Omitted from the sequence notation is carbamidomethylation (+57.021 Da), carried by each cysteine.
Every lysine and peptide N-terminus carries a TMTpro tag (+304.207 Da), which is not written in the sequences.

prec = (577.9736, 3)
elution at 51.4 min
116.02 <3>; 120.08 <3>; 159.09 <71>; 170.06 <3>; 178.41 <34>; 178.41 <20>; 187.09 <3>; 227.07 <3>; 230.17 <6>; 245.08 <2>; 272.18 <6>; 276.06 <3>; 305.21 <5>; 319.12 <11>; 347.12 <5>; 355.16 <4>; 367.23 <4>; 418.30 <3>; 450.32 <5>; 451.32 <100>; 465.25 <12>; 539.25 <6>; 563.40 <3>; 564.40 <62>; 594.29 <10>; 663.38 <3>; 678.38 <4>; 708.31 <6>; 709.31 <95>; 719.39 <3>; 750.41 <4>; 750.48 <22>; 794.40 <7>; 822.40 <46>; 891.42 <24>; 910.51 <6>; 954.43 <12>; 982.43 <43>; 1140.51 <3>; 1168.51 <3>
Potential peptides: {"CEDICWIK": 0.99}
Modified residues: only the fixed ones | Theoretical neutral mass: 1730.8981 Da | Error: +0.5 ppm | Matched intensity: 79% | Cleavages seen: 7 of 7 | Precursor neutral mass: 1730.899 Da | Order not shown by the fragments: none
Assignments: 451.32 -> y1 +K, 564.40 -> y2 +I, 750.48 -> y3 +W, 910.51 -> y4 +C, 465.25 -> b1 +C, 594.29 -> b2 +E, 709.31 -> b3 +D, 822.40 -> b4 +I, 982.43 -> b5 +C, 1168.51 -> b6 +W, 367.23 -> y3-NH3++, 794.40 -> a4, 954.43 -> a5, 1140.51 -> a6, 227.07 -> int(ED-H2O), 245.08 -> int(ED), 319.12 -> int(CW-CO), 347.12 -> int(CW), 159.09 -> W immonium, 305.21 -> cleaved tag

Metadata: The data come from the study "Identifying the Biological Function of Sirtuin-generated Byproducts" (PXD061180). The sample was prepared from Homo sapiens. Enzyme used for proteolysis: trypsin. These are HCD spectra acquired on Orbitrap Fusion Lumos.